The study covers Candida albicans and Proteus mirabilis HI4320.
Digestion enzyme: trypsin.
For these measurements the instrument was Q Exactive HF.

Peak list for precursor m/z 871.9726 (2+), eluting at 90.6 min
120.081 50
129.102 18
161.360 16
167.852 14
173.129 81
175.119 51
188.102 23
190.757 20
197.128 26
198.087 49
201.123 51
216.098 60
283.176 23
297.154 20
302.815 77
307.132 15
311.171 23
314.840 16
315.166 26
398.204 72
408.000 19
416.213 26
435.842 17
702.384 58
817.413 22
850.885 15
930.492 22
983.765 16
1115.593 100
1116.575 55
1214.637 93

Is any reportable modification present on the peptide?
No modifications to list.

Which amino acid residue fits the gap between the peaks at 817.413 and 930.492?
Gap of 113.079 observed, consistent with residue mass 113.084 for leucine or isoleucine (L/I).

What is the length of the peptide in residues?
Peptide length = 16 residues.

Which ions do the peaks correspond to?
175.119: y1, 702.384: y6, 817.413: y7, 930.492: y8, 1115.593: y10, 1214.637: y11, 201.123: b2, 315.166: b3, 416.213: b4, 297.154: b3-H2O, 398.204: b4-H2O, 173.129: a2, 188.102: int. NT-CO, 198.087: int. NT-H2O, 216.098: int. NT

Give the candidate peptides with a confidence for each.
TVNTIVGQIDQSQALR
Estimated probability: 0.99
Lower-ranked matches: none